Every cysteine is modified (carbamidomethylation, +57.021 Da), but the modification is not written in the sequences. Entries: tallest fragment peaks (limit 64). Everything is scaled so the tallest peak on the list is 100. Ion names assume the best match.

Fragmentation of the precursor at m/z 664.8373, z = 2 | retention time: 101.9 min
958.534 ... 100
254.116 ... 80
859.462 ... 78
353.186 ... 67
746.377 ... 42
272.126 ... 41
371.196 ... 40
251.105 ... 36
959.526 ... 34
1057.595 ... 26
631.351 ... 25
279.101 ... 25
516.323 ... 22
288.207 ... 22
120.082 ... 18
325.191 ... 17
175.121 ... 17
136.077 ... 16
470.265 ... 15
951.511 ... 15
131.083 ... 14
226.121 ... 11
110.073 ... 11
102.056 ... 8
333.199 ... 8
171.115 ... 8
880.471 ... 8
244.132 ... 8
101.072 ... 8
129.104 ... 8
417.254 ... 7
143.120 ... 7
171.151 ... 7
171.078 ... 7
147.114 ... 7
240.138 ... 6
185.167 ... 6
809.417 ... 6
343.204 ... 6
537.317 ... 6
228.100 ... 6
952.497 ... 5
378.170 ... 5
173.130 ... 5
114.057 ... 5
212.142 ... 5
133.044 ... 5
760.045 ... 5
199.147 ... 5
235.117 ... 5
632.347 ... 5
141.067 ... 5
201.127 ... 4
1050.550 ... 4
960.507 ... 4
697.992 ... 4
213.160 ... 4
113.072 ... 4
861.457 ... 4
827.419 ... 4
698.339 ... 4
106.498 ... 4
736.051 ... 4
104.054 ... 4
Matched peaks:
mz,ion
147.11,y1
333.20,y2
809.42,y6
880.47,y7
951.51,y8
1050.55,y9
279.10,b2
378.17,b3
129.10,y1-H2O
251.11,a2
120.08,imm. F
136.08,imm. Y
Assignment: DYVAATFDIWK, 0.60 / none of these, 0.40
Measured neutral mass: 1327.660 Da

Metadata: The sample was obtained from Homo sapiens. Sample details: strain: HK-2; material: cells. Digestion protease: trypsin. Run on Q Exactive, fragmented with HCD.